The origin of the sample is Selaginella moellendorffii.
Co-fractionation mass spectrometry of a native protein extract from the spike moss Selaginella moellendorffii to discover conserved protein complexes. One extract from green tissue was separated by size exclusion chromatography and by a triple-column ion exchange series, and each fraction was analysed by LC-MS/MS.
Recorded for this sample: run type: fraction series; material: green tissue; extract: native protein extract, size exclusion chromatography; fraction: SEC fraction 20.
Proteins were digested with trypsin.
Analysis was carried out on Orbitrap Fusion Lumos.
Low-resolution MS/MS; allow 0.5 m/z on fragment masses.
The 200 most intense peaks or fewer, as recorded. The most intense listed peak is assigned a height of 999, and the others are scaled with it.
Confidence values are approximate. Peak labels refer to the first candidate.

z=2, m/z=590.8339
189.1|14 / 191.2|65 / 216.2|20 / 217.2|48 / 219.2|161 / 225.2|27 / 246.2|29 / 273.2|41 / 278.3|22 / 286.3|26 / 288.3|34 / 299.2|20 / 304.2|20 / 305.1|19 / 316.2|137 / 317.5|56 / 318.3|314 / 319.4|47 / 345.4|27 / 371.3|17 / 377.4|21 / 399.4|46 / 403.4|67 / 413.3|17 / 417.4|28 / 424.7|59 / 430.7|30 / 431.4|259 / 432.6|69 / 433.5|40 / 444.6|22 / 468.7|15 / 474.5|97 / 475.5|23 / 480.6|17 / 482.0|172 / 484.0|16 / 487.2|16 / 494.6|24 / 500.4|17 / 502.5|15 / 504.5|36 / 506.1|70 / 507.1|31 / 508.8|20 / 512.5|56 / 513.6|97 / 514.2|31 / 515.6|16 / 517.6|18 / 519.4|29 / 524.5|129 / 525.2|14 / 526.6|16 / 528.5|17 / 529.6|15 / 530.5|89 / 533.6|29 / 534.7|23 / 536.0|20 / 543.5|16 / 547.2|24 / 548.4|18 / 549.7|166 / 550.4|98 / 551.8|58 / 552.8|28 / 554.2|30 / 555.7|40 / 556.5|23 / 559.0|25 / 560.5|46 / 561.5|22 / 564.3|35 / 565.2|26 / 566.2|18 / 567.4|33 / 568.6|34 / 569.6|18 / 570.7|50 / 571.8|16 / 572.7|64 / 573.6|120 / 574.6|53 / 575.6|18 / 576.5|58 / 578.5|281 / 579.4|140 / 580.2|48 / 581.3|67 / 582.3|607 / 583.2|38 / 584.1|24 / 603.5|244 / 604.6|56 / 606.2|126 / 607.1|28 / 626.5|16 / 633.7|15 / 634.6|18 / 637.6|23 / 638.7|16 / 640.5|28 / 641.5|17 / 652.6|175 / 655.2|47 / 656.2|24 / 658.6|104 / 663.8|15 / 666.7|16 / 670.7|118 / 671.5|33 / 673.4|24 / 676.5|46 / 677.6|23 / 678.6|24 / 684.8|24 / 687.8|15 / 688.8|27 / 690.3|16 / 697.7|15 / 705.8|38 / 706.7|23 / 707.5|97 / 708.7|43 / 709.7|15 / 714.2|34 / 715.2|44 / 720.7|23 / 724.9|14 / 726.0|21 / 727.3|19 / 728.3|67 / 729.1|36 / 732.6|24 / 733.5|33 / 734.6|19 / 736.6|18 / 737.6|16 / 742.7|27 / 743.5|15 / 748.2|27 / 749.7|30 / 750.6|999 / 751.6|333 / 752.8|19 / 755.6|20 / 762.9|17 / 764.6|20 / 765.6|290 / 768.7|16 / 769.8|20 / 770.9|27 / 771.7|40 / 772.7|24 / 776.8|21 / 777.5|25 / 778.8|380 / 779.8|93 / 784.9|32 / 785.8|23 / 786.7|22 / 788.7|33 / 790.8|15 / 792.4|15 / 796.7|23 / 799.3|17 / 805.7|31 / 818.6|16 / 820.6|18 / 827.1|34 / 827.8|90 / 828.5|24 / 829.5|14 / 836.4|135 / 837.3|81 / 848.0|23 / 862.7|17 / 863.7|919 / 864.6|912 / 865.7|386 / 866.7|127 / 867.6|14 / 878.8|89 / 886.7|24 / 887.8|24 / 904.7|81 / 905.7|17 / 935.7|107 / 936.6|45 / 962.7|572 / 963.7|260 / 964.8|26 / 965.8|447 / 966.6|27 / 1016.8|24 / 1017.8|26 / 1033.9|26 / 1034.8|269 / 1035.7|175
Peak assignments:
| m/z | ion |
|---|---|
| 219.2 | b2 |
| 318.3 | b3 |
| 345.4 | y3 |
| 403.4 | a4 |
| 431.4 | b4 |
| 474.5 | y4 |
| 475.5 | y4 isotope |
| 482.0 | y8++ |
| 550.4 | a5 |
| 560.5 | b5-H2O |
| 561.5 | b5-H2O isotope |
| 578.5 | b5 |
| 579.4 | b5 isotope |
| 582.3 | parent-H2O++ |
| 603.5 | y5 |
| 604.6 | y5 isotope |
| 707.5 | b6 |
| 708.7 | b6 isotope |
| 733.5 | y6-NH3 |
| 734.6 | y6-NH3 isotope |
| 750.6 | y6 |
| 751.6 | y6 isotope |
| 836.4 | b7 |
| 837.3 | b7 isotope |
| 863.7 | y7 |
| 935.7 | b8 |
| 936.6 | b8 isotope |
| 962.7 | y8 |
| 963.7 | y8 isotope |
| 1034.8 | b9 |
| 1035.7 | b9 isotope |
Putative IDs: {"AFVLFEEVVK": "99%"}
Mods: none
Chemical formula: C58H89N11O15
Calculated mass: 1179.6540 Da
Precursor error: -0.6 ppm
Cleavages seen: 8 of 9
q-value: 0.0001